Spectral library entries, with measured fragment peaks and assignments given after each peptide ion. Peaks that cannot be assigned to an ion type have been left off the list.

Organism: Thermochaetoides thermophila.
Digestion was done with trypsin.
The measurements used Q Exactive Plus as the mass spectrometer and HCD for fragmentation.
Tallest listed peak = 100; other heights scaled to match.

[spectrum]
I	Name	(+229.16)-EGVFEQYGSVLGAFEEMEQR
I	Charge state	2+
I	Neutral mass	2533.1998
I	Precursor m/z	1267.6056
# Product m/z	Intensity	Annotation
112.09	5	immonium R-NH3
120.08	7	immonium F
136.08	5	immonium Y
158.09	6	y1-NH3
175.12	38	y1
230.17	61	tag ion
240.10	4	internal EQ-H2O
258.11	3	internal EQ
261.09	4	internal EM
277.12	5	internal FE
285.17	4	y2-H2O
286.15	18	y2-NH3
303.18	72	y2
331.22	31	a1
359.21	66	b1
388.24	4	a2
390.13	3	internal EEM
405.18	5	internal FEQ
406.16	4	internal FEE
416.23	60	b2
432.22	6	y3
487.31	65	a3
515.30	100	b3
546.23	6	y4-NH3
563.26	42	y4
634.38	22	a4
662.37	68	b4
674.29	4	y5-H2O
692.30	37	y5
763.42	25	a5
791.41	90	b5
821.34	16	y6
891.48	25	a6
919.47	89	b6
968.41	23	y7
1039.44	17	y8
1054.54	19	a7
1082.53	41	b7
1096.47	56	y9
1139.56	25	b8
1191.54	4	y10-H2O
1198.59	12	a9
1208.57	12	b9-H2O
1209.55	45	y10
1226.58	40	b9
1258.60	29	precursor-H2O++
1259.10	68	precursor-NH3++
1297.66	11	a10
1307.64	14	b10-H2O
1308.63	25	y11
1325.65	27	b10
1395.65	14	y12
1438.74	22	b11
1452.67	48	y13
1495.76	14	b12
1566.79	11	b13
1615.74	24	y14
1743.79	8	y15
1872.84	4	y16
Estimated confidence: near certain

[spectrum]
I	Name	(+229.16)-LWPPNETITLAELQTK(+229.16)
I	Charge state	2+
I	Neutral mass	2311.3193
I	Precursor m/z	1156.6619
# Product m/z	Intensity	Annotation
159.09	3	immonium W
195.11	3	internal PP
212.10	3	internal PN
230.17	58	tag ion
309.15	3	internal PPN
315.26	28	a1
343.25	100	b1
376.27	22	y1
438.20	6	internal PPNE
477.32	15	y2
501.34	24	a2
529.33	95	b2
539.24	8	internal PPNET
605.38	17	y3
626.38	6	b3
652.33	8	internal PPNETI
718.47	20	y4
847.51	16	y5
883.50	5	y14-H2O++
892.50	51	y14++
918.54	24	y6
1031.63	9	y7
1132.67	23	y8
1147.65	3	precursor-H2O++
1148.14	8	precursor-NH3++
1245.76	7	y9
1281.70	4	b9
1346.80	7	y10
1475.86	3	y11
1594.86	3	b12
1595.85	5	b12 13C
1686.94	8	y13
1687.94	9	y13 13C
1766.97	3	y14-NH3
1783.99	19	y14
Estimated confidence: near certain

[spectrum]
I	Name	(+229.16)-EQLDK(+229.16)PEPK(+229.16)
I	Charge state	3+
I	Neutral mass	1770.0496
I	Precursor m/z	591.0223
# Product m/z	Intensity	Annotation
230.17	60	tag ion
331.22	5	a1
359.21	11	b1
376.27	11	y1
455.32	3	y2-H2O
473.33	49	y2
487.27	8	b2
528.84	100	y5++
536.82	27	b5++
584.36	5	y3-H2O
585.02	12	precursor-H2O+++
600.35	5	b3
602.37	4	y3
642.90	6	y7++
643.40	6	y7++ 13C
649.87	33	b7++
698.41	10	y8-NH3++
699.42	37	y4
706.93	11	y8++
715.38	84	b4
1298.73	4	b7
Estimated confidence: near certain

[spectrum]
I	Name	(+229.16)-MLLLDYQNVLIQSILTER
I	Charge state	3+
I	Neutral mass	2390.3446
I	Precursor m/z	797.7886
# Product m/z	Intensity	Annotation
101.07	5	immonium Q
136.08	31	immonium Y
175.12	9	y1
229.12	3	internal LD
243.11	8	internal QN
292.13	8	internal YQ
327.20	4	internal NVL
361.21	3	b1
405.21	11	y3
474.29	7	b2
518.29	12	y4
587.38	22	b3
631.38	5	y5
700.46	21	b4
718.41	23	y6
815.49	100	b5
828.46	4	y7-H2O
829.45	9	y7-NH3
846.47	40	y7
959.55	45	y8
978.55	27	b6
1072.63	52	y9
1106.61	17	b7
1171.70	11	y10
1220.65	19	b8
1285.74	11	y11
1319.72	10	b9
Estimated confidence: near certain

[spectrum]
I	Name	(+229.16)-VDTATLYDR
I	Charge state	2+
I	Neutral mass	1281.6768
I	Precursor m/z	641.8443
# Product m/z	Intensity	Annotation
112.09	6	immonium R-NH3
136.08	23	immonium Y
158.09	10	y1-NH3
175.12	100	y1
230.17	59	tag ion
273.12	14	y2-NH3
290.15	5	y2
301.24	14	a1
329.24	16	b1
436.18	14	y3-NH3
444.26	40	b2
453.21	4	y3
545.31	11	b3
566.29	4	y4
588.35	4	a4
616.35	19	b4
632.84	22	precursor-H2O++
667.34	4	y5
689.40	4	a5
699.39	16	b5-H2O
717.40	38	b5
738.37	7	y6
812.47	9	b6-H2O
830.48	32	b6
839.42	49	y7
954.45	32	y8
993.54	8	b7
1108.57	46	b8
Estimated confidence: near certain